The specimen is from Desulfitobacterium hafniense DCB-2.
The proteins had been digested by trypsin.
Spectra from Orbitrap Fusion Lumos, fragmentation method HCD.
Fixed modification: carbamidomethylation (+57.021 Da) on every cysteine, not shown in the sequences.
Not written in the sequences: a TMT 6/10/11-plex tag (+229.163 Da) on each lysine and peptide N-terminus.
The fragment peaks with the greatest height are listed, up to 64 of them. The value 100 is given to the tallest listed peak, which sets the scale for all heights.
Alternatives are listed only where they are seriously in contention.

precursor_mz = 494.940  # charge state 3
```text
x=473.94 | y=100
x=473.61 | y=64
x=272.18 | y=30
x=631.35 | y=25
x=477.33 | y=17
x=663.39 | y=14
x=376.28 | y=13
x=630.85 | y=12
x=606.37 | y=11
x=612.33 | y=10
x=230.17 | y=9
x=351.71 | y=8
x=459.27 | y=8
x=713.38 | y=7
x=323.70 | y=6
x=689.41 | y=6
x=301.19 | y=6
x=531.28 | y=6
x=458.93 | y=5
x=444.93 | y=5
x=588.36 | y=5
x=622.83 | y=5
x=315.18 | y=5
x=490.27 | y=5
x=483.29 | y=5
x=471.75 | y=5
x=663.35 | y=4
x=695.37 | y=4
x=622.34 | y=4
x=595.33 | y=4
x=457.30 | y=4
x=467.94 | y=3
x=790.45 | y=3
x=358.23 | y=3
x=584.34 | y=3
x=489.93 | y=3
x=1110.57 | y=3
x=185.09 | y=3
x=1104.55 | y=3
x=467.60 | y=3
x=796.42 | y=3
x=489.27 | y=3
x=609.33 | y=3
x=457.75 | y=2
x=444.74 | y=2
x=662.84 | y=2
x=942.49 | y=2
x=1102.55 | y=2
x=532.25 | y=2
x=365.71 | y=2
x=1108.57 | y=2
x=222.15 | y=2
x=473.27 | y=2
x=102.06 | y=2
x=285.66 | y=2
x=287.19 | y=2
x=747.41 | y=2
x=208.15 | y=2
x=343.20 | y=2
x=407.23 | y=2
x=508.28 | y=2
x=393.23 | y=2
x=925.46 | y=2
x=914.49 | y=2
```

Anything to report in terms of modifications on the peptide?
Yes, specifically oxidation on M6.

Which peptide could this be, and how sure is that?
GRGETM(ox)ETK - high

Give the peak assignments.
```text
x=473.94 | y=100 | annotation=p-CH4SO+++ isotope
x=473.61 | y=64 | annotation=p-CH4SO+++
x=272.18 | y=30 | annotation=unassigned
x=631.35 | y=25 | annotation=unassigned
x=477.33 | y=17 | annotation=y2
x=663.39 | y=14 | annotation=unassigned
x=376.28 | y=13 | annotation=y1
x=630.85 | y=12 | annotation=unassigned
x=606.37 | y=11 | annotation=y3
x=612.33 | y=10 | annotation=b4-NH3
x=230.17 | y=9 | annotation=whole tag
x=351.71 | y=8 | annotation=unassigned
x=459.27 | y=8 | annotation=unassigned
x=713.38 | y=7 | annotation=b5-NH3
x=323.70 | y=6 | annotation=unassigned
x=689.41 | y=6 | annotation=y4-CH4SO
x=301.19 | y=6 | annotation=unassigned
x=531.28 | y=6 | annotation=unassigned
x=458.93 | y=5 | annotation=unassigned
x=444.93 | y=5 | annotation=unassigned
x=588.36 | y=5 | annotation=y3-H2O
x=622.83 | y=5 | annotation=unassigned
x=315.18 | y=5 | annotation=b4++
x=490.27 | y=5 | annotation=unassigned
x=483.29 | y=5 | annotation=b3-NH3
x=471.75 | y=5 | annotation=unassigned
x=663.35 | y=4 | annotation=unassigned
x=695.37 | y=4 | annotation=unassigned
x=622.34 | y=4 | annotation=unassigned
x=595.33 | y=4 | annotation=unassigned
x=457.30 | y=4 | annotation=unassigned
x=467.94 | y=3 | annotation=unassigned
x=790.45 | y=3 | annotation=y5-CH4SO
x=358.23 | y=3 | annotation=unassigned
x=584.34 | y=3 | annotation=unassigned
x=489.93 | y=3 | annotation=unassigned
x=1110.57 | y=3 | annotation=unassigned
x=185.09 | y=3 | annotation=unassigned
x=1104.55 | y=3 | annotation=unassigned
x=467.60 | y=3 | annotation=unassigned
x=796.42 | y=3 | annotation=unassigned
x=489.27 | y=3 | annotation=unassigned
x=609.33 | y=3 | annotation=unassigned
x=457.75 | y=2 | annotation=unassigned
x=444.74 | y=2 | annotation=unassigned
x=662.84 | y=2 | annotation=unassigned
x=942.49 | y=2 | annotation=b7-CH4SO
x=1102.55 | y=2 | annotation=unassigned
x=532.25 | y=2 | annotation=unassigned
x=365.71 | y=2 | annotation=b5++
x=1108.57 | y=2 | annotation=unassigned
x=222.15 | y=2 | annotation=b2++
x=473.27 | y=2 | annotation=unassigned
x=102.06 | y=2 | annotation=Imm-E
x=285.66 | y=2 | annotation=unassigned
x=287.19 | y=2 | annotation=b1
x=747.41 | y=2 | annotation=unassigned
x=208.15 | y=2 | annotation=unassigned
x=343.20 | y=2 | annotation=unassigned
x=407.23 | y=2 | annotation=unassigned
x=508.28 | y=2 | annotation=unassigned
x=393.23 | y=2 | annotation=unassigned
x=925.46 | y=2 | annotation=unassigned
x=914.49 | y=2 | annotation=unassigned
```

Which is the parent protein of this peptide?
Integron cassette protein domain-containing protein (Dhaf_3303, B8G2H1), residues 181 to 189.

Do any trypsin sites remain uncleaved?
1; cleavage was missed after R2.

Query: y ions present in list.
y1, y2 and y3.